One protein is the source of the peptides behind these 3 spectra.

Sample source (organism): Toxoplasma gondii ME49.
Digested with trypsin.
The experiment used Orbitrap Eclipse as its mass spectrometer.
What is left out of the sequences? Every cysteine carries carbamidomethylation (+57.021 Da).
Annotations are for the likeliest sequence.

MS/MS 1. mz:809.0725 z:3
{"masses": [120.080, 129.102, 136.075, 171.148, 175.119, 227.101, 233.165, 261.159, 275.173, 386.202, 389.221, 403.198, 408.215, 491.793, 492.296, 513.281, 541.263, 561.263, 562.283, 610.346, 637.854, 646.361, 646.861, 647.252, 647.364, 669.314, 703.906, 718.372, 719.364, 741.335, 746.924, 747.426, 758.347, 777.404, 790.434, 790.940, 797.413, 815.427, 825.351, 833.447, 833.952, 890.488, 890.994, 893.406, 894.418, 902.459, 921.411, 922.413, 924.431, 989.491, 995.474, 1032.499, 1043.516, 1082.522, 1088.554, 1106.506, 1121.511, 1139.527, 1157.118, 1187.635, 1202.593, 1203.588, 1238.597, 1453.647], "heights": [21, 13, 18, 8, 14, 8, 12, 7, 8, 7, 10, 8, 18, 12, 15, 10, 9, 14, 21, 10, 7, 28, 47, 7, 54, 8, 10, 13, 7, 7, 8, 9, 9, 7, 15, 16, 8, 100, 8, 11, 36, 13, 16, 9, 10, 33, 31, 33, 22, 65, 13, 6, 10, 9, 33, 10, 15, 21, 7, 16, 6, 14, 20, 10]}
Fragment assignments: 120.080 -> Imm-F | 129.102 -> y_1-H2O+ | 233.165 -> a_2+ | 261.159 -> b_2+ | 275.173 -> y_2+ | 386.202 -> y_3-H2O+ | 389.221 -> b_3+ | 408.215 -> y_8++ | 541.263 -> internal PGVSAE | 562.283 -> y_5+ | 718.372 -> y_7+ | 797.413 -> y_8-H2O+ | 815.427 -> y_8+ | 825.351 -> b_6+ | 902.459 -> y_9+ | 924.431 -> b_7+ | 989.491 -> y_10+ | 995.474 -> b_8+ | 1088.554 -> y_11+ | 1121.511 -> b_10-H2O+ | 1139.527 -> b_10+ | 1187.635 -> y_12+ | 1238.597 -> b_11+
ID: FLQFCEVASGVVVSSPGVSAEQK
Conf.: high

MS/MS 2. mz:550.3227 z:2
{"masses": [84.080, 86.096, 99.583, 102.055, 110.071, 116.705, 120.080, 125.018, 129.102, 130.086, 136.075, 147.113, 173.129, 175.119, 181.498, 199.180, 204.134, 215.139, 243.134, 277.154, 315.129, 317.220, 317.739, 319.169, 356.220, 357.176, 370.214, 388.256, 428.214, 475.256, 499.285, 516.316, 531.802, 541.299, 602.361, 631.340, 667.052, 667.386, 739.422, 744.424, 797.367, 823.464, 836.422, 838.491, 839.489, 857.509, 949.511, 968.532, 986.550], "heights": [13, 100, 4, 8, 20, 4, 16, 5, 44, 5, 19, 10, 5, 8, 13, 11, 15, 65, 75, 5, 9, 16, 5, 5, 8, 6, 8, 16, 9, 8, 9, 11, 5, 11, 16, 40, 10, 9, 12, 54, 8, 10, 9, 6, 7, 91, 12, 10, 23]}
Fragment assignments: 84.080 -> Imm-K-NH3 | 86.096 -> Imm-L/I | 102.055 -> Imm-E | 129.102 -> y_1-H2O+ | 130.086 -> y_1-NH3+ | 147.113 -> y_1+ | 204.134 -> y_2+ | 215.139 -> a_2+ | 243.134 -> b_2+ | 315.129 -> internal DQA | 317.220 -> y_3+ | 356.220 -> b_3+ | 357.176 -> internal LDQ | 388.256 -> y_4+ | 428.214 -> internal LDQA | 499.285 -> y_5-NH3+ | 516.316 -> y_5+ | 631.340 -> y_6+ | 744.424 -> y_7+ | 857.509 -> y_8+ | 968.532 -> y_9-H2O+ | 986.550 -> y_9+
ID: LELLDQALGK
Conf.: high

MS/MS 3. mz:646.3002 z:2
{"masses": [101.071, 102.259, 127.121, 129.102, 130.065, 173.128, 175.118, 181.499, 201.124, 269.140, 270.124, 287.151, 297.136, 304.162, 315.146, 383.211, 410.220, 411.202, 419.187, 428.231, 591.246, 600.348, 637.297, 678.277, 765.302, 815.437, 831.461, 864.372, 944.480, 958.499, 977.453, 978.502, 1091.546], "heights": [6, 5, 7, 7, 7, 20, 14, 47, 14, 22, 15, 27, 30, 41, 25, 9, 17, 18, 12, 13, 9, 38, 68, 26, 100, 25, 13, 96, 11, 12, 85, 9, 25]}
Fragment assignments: 101.071 -> a_1+ | 175.118 -> y_1+ | 287.151 -> a_2+ | 297.136 -> b_2-H2O+ | 304.162 -> y_2+ | 315.146 -> b_2+ | 410.220 -> b_3-H2O+ | 411.202 -> b_3-NH3+ | 419.187 -> y_3+ | 428.231 -> b_3+ | 591.246 -> y_5+ | 637.297 -> parent-H2O++ | 678.277 -> y_6+ | 765.302 -> y_7+ | 864.372 -> y_8+ | 977.453 -> y_9+
ID: QWIVSSGDDER
Conf.: high

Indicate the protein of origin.
Uncharacterized protein (TGME49_233890, S8GJS5).

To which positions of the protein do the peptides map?
FLQFCEVASGVVVSSPGVSAEQK (169-191), QWIVSSGDDER (192-202), LELLDQALGK (571-580).

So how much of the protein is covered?
Of the 683 residues in the protein, the peptides cover 44, or 6%.